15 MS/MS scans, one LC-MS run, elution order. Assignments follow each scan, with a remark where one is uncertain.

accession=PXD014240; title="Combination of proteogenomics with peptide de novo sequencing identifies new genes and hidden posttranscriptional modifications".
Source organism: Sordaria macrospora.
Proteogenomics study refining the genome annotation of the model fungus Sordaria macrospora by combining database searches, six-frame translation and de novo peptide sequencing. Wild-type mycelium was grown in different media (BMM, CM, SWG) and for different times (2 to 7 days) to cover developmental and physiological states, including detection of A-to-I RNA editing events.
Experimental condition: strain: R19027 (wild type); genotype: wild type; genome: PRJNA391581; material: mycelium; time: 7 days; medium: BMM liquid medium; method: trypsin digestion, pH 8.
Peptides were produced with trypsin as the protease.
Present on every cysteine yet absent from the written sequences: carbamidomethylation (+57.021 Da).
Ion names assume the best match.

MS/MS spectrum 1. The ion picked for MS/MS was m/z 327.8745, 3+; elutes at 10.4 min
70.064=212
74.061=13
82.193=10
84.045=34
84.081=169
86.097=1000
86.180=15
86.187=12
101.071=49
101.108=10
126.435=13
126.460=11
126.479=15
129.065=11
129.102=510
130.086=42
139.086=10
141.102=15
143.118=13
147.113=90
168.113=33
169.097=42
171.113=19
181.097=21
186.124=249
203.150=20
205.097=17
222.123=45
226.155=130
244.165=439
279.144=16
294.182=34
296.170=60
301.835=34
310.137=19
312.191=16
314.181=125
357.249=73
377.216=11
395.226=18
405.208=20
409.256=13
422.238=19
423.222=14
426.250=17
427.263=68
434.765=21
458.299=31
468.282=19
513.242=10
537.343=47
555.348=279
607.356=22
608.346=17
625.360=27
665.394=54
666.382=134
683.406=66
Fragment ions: 147.11 is y1 +K; 74.06 is y1^2; 244.17 is y2 +P; 357.25 is y3 +L; 458.30 is y4 +T; 555.35 is y5 +P; 683.41 is y6 +Q; 434.77 is y8^2 +GK; 171.11 is b2 +LG; 427.26 is b4 +KQ; 625.36 is b6 +PT; 129.10 is y1-18; 130.09 is y1-17; 226.16 is y2-18; 537.34 is y5-18; 665.39 is y6-18; 666.38 is y6-17; 426.25 is y8-17^2; 141.10 is b3-18^2; 409.26 is b4-18; 607.36 is b6-18; 608.35 is b6-17; 143.12 is a2; 186.12 is int. GK; 294.18 is int. PTL-18; 312.19 is int. PTL; 314.18 is int. GKQ; 70.06 is immonium P; 84.05 is immonium Q-17; 84.08 is immonium K-17; 86.10 is immonium L/I; 101.07 is immonium Q; 101.11 is immonium K
Best candidate: LGKQPTLPK
Match confidence: confident
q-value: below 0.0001
Residues the ladder does not order: none

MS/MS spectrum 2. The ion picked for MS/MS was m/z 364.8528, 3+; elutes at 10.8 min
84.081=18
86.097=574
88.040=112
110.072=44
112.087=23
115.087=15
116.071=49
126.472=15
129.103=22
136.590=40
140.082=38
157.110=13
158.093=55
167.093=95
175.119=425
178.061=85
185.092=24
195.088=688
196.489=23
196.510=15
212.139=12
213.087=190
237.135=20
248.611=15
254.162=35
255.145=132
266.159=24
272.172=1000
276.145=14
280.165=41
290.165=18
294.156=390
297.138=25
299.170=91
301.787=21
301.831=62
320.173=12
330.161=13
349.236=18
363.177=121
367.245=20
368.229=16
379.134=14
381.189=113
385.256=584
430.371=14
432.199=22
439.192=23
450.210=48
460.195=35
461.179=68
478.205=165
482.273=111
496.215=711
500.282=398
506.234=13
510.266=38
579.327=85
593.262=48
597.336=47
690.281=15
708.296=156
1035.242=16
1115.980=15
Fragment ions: 175.12 is y1 +R; 272.17 is y2 +P; 136.59 is y2^2; 385.26 is y3 +L; 500.28 is y4 +D; 597.34 is y5 +P; 299.17 is y5^2; 195.09 is b2 +GH; 294.16 is b3 +V; 381.19 is b4 +S; 496.22 is b5 +D; 248.61 is b5^2; 593.26 is b6 +P; 297.14 is b6^2; 708.30 is b7 +D; 157.11 is y1-18; 158.09 is y1-17; 254.16 is y2-18; 255.15 is y2-17; 367.25 is y3-18; 368.23 is y3-17; 482.27 is y4-18; 579.33 is y5-18; 290.17 is y5-18^2; 276.15 is b3-18; 363.18 is b4-18; 478.21 is b5-18; 690.28 is b7-18; 167.09 is a2; 266.16 is a3; 185.09 is int. DP-28; 213.09 is int. DP; 237.14 is int. HV; 439.19 is int. HVSD; 86.10 is immonium L/I; 88.04 is immonium D; 110.07 is immonium H; 112.09 is immonium R-17
Best candidate: GHVSDPDLPR
Match confidence: confident
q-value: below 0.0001
Residues the ladder does not order: G1-H2

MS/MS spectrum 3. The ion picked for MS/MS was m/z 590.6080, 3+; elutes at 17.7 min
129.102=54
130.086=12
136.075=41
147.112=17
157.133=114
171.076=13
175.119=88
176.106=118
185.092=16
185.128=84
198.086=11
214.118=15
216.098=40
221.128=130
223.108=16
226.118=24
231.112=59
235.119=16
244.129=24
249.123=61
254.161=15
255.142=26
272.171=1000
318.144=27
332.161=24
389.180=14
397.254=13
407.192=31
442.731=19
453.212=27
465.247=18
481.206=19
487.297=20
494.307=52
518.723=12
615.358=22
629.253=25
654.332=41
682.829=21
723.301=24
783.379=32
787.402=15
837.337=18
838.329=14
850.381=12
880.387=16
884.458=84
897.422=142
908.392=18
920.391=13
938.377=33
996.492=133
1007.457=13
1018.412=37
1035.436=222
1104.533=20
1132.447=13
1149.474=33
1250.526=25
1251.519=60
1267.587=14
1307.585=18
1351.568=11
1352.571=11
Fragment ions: 175.12 is y1 +R; 272.17 is y2 +P; 249.12 is b2 +FT; 254.16 is y2-18; 255.14 is y2-17; 231.11 is b2-18; 332.16 is b3-18; 221.13 is a2; 198.09 is int. TN-18; 216.10 is int. TN; 629.25 is int. PTNSND; 136.08 is immonium Y
Best candidate: FTTNPTNSNDKYDPR
Match confidence: possible
Apparently also in the isolation window: DKYPYGYPGDQPSKR (3+, m/z 590.95): 244.13 is b2; 407.19 is b3; 487.30 is y4; 615.36 is y5; 787.40 is y7; 884.46 is y8

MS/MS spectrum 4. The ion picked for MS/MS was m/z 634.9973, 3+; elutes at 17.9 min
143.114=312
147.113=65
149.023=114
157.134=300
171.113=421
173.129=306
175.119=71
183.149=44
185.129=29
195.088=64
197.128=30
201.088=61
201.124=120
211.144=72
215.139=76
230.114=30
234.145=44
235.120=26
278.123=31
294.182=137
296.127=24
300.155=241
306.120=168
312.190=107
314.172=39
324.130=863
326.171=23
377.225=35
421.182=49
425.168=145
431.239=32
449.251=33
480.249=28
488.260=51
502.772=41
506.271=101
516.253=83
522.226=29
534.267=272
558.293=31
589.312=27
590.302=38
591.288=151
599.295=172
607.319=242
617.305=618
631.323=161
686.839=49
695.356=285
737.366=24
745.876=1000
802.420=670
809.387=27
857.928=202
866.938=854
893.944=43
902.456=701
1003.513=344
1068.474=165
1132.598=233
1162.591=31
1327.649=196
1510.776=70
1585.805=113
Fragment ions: 175.12 is y1 +R; 502.77 is y10^2; 1132.60 is y11 +Q; 631.32 is y12^2 +E; 695.36 is y13^2 +Q; 745.88 is y14^2 +T; 802.42 is y15^2 +L; 866.94 is y16^2 +E; 902.46 is y17^2 +A; 171.11 is b2 +VA; 300.16 is b3 +E; 558.29 is y11-17^2; 686.84 is y13-17^2; 737.37 is y14-17^2; 1585.81 is y15-18; 857.93 is y16-18^2; 893.94 is y17-17^2; 197.13 is int. LT-18; 201.09 is int. AE; 215.14 is int. LT; 230.11 is int. TQ; 314.17 is int. AEL
Best candidate: VAELTQEQNGGGPPPPRR
Match confidence: confident
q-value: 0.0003
Residues the ladder does not order: N9-R17

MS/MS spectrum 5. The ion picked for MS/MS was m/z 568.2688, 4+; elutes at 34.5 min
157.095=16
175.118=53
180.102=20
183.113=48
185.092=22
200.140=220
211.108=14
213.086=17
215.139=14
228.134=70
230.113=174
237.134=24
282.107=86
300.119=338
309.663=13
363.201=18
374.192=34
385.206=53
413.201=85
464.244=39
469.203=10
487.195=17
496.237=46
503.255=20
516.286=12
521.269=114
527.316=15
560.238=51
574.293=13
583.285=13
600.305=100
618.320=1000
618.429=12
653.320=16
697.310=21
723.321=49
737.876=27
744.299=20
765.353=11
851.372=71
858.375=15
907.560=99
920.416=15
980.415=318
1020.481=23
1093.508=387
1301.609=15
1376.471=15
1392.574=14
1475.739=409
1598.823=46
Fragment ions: 175.12 is y1 +R; 363.20 is y3 +TS; 464.24 is y4 +T; 618.32 is y6 +PG; 309.66 is y6^2; 765.35 is y7 +M[Oxidation]; 237.13 is b2 +VH; 374.19 is b3 +H; 723.32 is b6 +FSD; 851.37 is b7 +Q; 980.42 is b8 +E; 1093.51 is b9 +I; 600.31 is y6-18; 503.26 is b4-18; 157.10 is int. PS-28; 185.09 is int. PS; 282.11 is int. PSD-18; 300.12 is int. PSD; 413.20 is int. IPSD; 487.20 is int. HFSD; 560.24 is int. PSDLM[Oxidation]
Best candidate: VHHFSDQEIPSDLM[Oxidation]PGTTSR
Match confidence: confident
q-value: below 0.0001
Residues the ladder does not order: V1-H2, F4-D6, P10-L13, P15-G16, T18-S19

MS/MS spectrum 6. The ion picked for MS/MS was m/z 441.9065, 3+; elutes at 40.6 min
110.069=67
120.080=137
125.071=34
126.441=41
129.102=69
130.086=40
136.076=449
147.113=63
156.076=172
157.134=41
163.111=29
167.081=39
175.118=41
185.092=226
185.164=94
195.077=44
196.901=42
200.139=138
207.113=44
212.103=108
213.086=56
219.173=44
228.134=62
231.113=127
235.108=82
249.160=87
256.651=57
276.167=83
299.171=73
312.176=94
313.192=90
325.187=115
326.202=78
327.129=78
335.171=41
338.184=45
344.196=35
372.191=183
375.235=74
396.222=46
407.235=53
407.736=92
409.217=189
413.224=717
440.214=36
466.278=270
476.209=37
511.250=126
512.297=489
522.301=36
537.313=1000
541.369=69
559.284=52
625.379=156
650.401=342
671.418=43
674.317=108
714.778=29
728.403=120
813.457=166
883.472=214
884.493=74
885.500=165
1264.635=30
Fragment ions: 147.11 is y1 +K; 466.28 is y3 +YR; 537.31 is y4 +A; 650.40 is y5 +I; 813.46 is y6 +Y; 407.24 is y6^2; 884.49 is y7 +A; 213.09 is b2 +DP; 327.13 is b3 +N; 440.21 is b4 +L; 511.25 is b5 +A; 674.32 is b6 +Y; 129.10 is y1-18; 130.09 is y1-17; 195.08 is b2-18; 185.09 is a2; 299.17 is int. NLA; 325.19 is int. PNL; 396.22 is int. PNLA; 559.28 is int. PNLAY; 136.08 is immonium Y
Best candidate: DPNLAYIAYRK
Match confidence: confident
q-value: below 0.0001
Residues the ladder does not order: D1-P2, Y9-R10

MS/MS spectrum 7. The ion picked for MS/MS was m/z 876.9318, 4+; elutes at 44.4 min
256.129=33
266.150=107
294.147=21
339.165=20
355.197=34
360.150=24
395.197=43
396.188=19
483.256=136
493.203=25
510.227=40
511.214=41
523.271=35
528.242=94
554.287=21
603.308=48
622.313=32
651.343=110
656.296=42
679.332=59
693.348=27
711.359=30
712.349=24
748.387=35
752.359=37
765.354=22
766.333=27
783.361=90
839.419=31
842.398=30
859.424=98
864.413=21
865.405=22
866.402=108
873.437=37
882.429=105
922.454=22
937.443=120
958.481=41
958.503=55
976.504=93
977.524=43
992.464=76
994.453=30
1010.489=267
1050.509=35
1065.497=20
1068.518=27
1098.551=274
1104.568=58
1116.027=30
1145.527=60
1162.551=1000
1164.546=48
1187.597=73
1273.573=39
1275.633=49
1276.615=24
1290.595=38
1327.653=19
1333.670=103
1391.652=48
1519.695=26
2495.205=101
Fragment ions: 294.15 is y2 +M[Oxidation]K; 395.20 is y3 +T; 752.36 is y6 +TQQ; 866.40 is y7 +N; 937.44 is y8 +A; 1065.50 is y9 +Q; 1162.55 is y10 +P; 1290.60 is y11 +Q; 1391.65 is y12 +T; 1519.70 is y13 +Q; 2495.21 is y24; 360.15 is b4; 528.24 is b6 +PA; 783.36 is b9 +PSA; 882.43 is b10 +V; 1010.49 is b11 +Q; 1275.63 is b14 +PPA; 873.44 is y8-64; 1098.55 is y10-64; 1145.53 is y10-17; 1273.57 is y11-17; 1327.65 is y12-64; 510.23 is b6-18; 511.21 is b6-17; 765.35 is b9-18; 766.33 is b9-17; 864.41 is b10-18; 865.41 is b10-17; 256.13 is int. APS; 266.15 is int. PAP; 355.20 is int. PSAV; 483.26 is int. PSAVQ
Best candidate: ASSNPAPSAVQPPAPSATGPTVQTQPQANTQQTM[Oxidation]K
Match confidence: probable
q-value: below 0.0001
Residues the ladder does not order: A1-N4, P5-A6, P7-A9, P12-A14, P15-V22, T30-Q32, M34-K35

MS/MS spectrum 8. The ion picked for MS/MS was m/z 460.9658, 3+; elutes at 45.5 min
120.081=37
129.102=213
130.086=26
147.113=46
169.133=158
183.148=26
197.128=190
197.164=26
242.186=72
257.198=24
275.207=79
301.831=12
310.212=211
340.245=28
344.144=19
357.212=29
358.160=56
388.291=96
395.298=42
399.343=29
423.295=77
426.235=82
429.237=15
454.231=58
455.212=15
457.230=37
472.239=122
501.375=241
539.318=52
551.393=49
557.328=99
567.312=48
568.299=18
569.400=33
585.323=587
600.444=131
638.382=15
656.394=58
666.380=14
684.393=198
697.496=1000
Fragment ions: 147.11 is y1 +K; 275.21 is y2 +K; 388.29 is y3 +L; 501.38 is y4 +I; 600.44 is y5 +V; 697.50 is y6 +P; 357.21 is b3 +KVE; 472.24 is b4 +D; 585.32 is b5 +L; 684.39 is b6 +V; 129.10 is y1-18; 130.09 is y1-17; 257.20 is y2-18; 454.23 is b4-18; 455.21 is b4-17; 567.31 is b5-18; 568.30 is b5-17; 666.38 is b6-18; 557.33 is a5; 656.39 is a6; 169.13 is int. VP-28; 197.13 is int. VP; 242.19 is int. LK; 310.21 is int. LVP; 344.14 is int. VED; 358.16 is int. EDL; 423.30 is int. PVIL; 457.23 is int. VEDL; 551.39 is int. PVILK
Best candidate: KVEDLVPVILKK
Match confidence: confident
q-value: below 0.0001
Residues the ladder does not order: K1-E3

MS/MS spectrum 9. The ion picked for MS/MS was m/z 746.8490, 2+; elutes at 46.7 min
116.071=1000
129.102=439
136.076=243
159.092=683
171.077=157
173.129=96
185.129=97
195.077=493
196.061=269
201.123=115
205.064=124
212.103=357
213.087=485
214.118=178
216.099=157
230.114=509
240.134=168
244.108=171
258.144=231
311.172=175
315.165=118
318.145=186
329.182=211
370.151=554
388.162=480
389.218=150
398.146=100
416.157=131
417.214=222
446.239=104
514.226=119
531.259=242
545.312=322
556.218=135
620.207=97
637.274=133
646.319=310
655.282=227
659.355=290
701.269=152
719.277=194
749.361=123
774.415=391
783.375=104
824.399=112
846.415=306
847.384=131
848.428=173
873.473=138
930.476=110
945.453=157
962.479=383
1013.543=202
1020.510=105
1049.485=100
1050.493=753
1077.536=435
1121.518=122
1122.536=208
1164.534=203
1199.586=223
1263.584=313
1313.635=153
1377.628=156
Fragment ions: 116.07 is y1 +P; 230.11 is y2 +N; 329.18 is y3 +V; 646.32 is y6 +PGY; 774.42 is y7 +K; 1020.51 is y9 +M[Oxidation]V; 1077.54 is y10 +G; 416.16 is b4; 620.21 is b6 +GM[Oxidation]; 719.28 is b7 +V; 847.38 is b8 +K; 1263.58 is b12; 1377.63 is b13 +N; 212.10 is y2-18; 213.09 is y2-17; 311.17 is y3-18; 1013.54 is y10-64; 398.15 is b4-18; 556.22 is b6-64; 655.28 is b7-64; 701.27 is b7-18; 783.38 is b8-64; 1199.59 is b12-64; 1313.64 is b13-64; 388.16 is a4; 318.15 is int. PGY; 417.21 is int. PGYV; 446.24 is int. KPGY; 531.26 is int. PGYVN; 136.08 is immonium Y; 159.09 is immonium W
Best candidate: GDGWGM[Oxidation]VKPGYVNP
Match confidence: confident
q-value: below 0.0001
Residues the ladder does not order: G1-W4, P9-Y11

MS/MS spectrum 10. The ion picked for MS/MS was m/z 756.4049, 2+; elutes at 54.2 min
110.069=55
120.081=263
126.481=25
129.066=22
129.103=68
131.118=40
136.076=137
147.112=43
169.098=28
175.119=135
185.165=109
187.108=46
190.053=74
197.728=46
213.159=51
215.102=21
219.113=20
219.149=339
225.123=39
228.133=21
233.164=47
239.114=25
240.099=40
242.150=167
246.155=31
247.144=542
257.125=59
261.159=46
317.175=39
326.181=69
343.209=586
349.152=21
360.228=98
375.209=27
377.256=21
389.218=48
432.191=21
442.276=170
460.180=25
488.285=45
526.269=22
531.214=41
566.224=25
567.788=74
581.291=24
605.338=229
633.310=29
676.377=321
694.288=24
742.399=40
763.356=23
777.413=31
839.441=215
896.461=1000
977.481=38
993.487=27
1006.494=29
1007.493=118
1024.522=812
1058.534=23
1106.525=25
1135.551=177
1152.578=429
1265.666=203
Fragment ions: 175.12 is y1 +R; 246.16 is y2 +A; 343.21 is y3 +P; 442.28 is y4 +V; 605.34 is y5 +Y; 676.38 is y6 +A; 839.44 is y7 +Y; 896.46 is y8 +G; 1024.52 is y9 +Q; 1152.58 is y10 +Q; 1265.67 is y11 +L; 247.14 is b2 +VF; 360.23 is b3 +L; 488.29 is b4 +Q; 326.18 is y3-17; 1007.49 is y9-17; 1135.55 is y10-17; 219.15 is a2; 169.10 is int. PA; 233.16 is int. FL-28; 242.15 is int. LQ; 257.13 is int. QQ; 261.16 is int. FL; 349.15 is int. QGY; 389.22 is int. FLQ; 120.08 is immonium F; 136.08 is immonium Y
Best candidate: VFLQQGYAYVPAR
Match confidence: confident
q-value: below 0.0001
Residues the ladder does not order: V1-F2

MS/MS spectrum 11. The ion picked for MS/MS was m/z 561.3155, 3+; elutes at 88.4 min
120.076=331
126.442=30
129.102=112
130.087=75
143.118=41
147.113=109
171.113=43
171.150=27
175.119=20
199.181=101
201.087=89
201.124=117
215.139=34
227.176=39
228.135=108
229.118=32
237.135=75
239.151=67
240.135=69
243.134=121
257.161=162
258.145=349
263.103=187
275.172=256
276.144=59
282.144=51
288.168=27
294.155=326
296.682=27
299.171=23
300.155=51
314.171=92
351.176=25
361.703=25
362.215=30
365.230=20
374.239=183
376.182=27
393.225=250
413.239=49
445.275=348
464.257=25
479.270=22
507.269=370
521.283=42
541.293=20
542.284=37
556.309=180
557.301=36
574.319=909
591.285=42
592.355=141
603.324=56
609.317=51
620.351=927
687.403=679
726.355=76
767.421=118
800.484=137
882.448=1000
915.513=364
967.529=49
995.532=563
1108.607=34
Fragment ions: 147.11 is y1 +K; 275.17 is y2 +Q; 374.24 is y3 +V; 445.28 is y4 +A; 574.32 is y5 +E; 687.40 is y6 +L; 800.48 is y7 +L; 915.51 is y8 +D; 294.16 is b3 +GVH; 393.23 is b4 +V; 507.27 is b5 +N; 620.35 is b6 +I; 767.42 is b7 +F; 882.45 is b8 +D; 995.53 is b9 +L; 1108.61 is b10 +L; 130.09 is y1-17; 257.16 is y2-18; 258.15 is y2-17; 556.31 is y5-18; 276.14 is b3-18; 603.32 is b6-17; 129.10 is a2; 365.23 is a4; 479.27 is a5; 592.36 is a6; 967.53 is a9; 143.12 is int. AV-28; 171.11 is int. AV; 199.18 is int. LL-28; 201.09 is int. EA; 201.12 is int. DL-28; 215.14 is int. LE-28; 227.18 is int. LL; 228.14 is int. NI; 229.12 is int. DL; 237.14 is int. VH; 243.13 is int. LE; 263.10 is int. FD; 282.14 is int. EAV-18; 299.17 is int. AVQ; 300.16 is int. EAV; 314.17 is int. LEA; 351.18 is int. HVN; 413.24 is int. LEAV
Best candidate: GVHVNIFDLLEAVQK
Match confidence: confident
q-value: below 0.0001
Residues the ladder does not order: G1-H3

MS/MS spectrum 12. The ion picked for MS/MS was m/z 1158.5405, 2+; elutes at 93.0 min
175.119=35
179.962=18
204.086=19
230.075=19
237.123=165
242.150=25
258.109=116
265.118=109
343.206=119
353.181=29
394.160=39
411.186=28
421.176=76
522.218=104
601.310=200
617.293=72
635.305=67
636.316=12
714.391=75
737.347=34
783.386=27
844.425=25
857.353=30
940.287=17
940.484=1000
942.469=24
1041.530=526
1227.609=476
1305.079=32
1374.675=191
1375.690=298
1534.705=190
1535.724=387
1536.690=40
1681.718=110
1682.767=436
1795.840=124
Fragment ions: 175.12 is y1 +R; 343.21 is y3 +PA; 601.31 is y6 +GSN; 714.39 is y7 +I; 940.48 is y9 +PE; 1041.53 is y10 +T; 1227.61 is y11 +W; 1374.68 is y12 +F; 1534.71 is y13 +C; 265.12 is b2 +TY; 394.16 is b3 +E; 522.22 is b4 +Q; 635.31 is b5 +L; 617.29 is b5-18; 237.12 is a2; 242.15 is int. QL; 258.11 is int. EQ
Best candidate: TYEQLFCFWTPEIGSNPAR
Match confidence: confident
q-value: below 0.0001
Residues the ladder does not order: T1-Y2, P11-E12, G14-N16, P17-A18

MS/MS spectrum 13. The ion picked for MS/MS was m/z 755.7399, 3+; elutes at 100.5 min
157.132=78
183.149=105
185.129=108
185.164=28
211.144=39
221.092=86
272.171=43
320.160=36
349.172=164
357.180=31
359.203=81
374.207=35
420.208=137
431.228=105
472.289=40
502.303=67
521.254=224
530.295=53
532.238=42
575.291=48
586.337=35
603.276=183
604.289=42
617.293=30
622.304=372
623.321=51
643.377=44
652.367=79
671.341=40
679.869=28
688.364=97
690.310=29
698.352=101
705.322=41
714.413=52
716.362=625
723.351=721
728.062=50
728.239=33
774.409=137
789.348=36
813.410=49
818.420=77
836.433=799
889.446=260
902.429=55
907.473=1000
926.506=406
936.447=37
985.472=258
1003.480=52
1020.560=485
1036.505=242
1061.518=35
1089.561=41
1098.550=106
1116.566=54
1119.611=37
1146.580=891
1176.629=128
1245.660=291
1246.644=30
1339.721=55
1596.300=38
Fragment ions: 349.17 is y3 +SDK; 420.21 is y4 +A; 521.25 is y5 +T; 622.30 is y6 +T; 723.35 is y7 +T; 836.43 is y8 +L; 907.47 is y9 +A; 1020.56 is y10 +L; 1119.61 is y11 +V; 1176.63 is y12 +G; 1339.72 is y13 +Y; 185.13 is b2 +LA; 617.29 is b6; 716.36 is b7 +V; 813.41 is b8 +P; 926.51 is b9 +I; 1089.56 is b10 +Y; 1146.58 is b11 +G; 1245.66 is b12 +V; 604.29 is y6-18; 818.42 is y8-18; 889.45 is y9-18; 652.37 is b7-64; 698.35 is b7-18; 157.13 is a2; 688.36 is a7; 183.15 is int. PI-28; 211.14 is int. PI; 221.09 is int. YG; 320.16 is int. YGV; 374.21 is int. PIY; 431.23 is int. PIYG; 530.30 is int. PIYGV; 643.38 is int. PIYGVL
Best candidate: LALDM[Oxidation]GVPIYGVLALTTTASDK
Match confidence: confident
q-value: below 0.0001
Residues the ladder does not order: L1-A2, L3-G6, S20-K22

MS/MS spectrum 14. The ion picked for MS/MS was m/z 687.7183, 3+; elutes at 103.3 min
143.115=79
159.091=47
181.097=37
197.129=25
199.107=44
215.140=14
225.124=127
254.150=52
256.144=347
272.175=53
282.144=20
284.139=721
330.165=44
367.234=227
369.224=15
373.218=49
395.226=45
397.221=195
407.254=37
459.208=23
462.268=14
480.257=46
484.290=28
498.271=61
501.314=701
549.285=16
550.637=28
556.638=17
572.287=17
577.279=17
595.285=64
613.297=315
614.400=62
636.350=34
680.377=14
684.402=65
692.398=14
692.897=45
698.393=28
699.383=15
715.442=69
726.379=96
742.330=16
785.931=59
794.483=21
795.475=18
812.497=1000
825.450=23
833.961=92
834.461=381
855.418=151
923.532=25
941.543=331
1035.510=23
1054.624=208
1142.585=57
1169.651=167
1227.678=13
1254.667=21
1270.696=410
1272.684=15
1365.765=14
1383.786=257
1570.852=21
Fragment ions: 501.31 is y4; 614.40 is y5 +I; 715.44 is y6 +T; 812.50 is y7 +P; 941.54 is y8 +E; 1054.62 is y9 +I; 1169.65 is y10 +D; 1270.70 is y11 +T; 1383.79 is y12 +I; 692.40 is y12^2; 833.96 is y14^2 +PW; 225.12 is b2 +[Gln->pyro-Glu]-QL; 282.14 is b3 +G; 395.23 is b4 +L; 484.29 is y4-17; 794.48 is y7-18; 795.48 is y7-17; 923.53 is y8-18; 462.27 is y8-18^2; 1365.77 is y12-18; 825.45 is y14-17^2; 197.13 is a2; 254.15 is a3; 367.23 is a4; 181.10 is int. PT-18; 199.11 is int. PT; 215.14 is int. IT; 256.14 is int. PW-28; 284.14 is int. PW; 330.17 is int. ITD; 397.22 is int. LPW; 459.21 is int. TDIE; 498.27 is int. PWIT; 613.30 is int. PWITD; 726.38 is int. PWITDI; 159.09 is immonium W
Best candidate: [Gln->pyro-Glu]-QLGLPWITDIEPTIPTRK
Match confidence: confident
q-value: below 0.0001
Residues the ladder does not order: Q1-L2, P5-W6, P15-K18

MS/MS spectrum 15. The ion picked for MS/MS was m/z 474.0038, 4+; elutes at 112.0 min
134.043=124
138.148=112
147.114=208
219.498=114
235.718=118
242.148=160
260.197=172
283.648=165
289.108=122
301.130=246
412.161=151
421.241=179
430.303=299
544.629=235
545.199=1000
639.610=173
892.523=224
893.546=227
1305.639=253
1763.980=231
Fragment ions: 147.11 is y1 +K; 260.20 is y2 +I; 430.30 is y4 +GL; 892.52 is y8; 301.13 is b2 +HY; 545.20 is b4 +ED; 412.16 is b3-18; 242.15 is int. AGL
Best candidate: HYEDLNTKPFFAGLIK
Match confidence: probable
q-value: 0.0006
Residues the ladder does not order: H1-Y2, E3-D4, L5-K8, P9-A12, G13-L14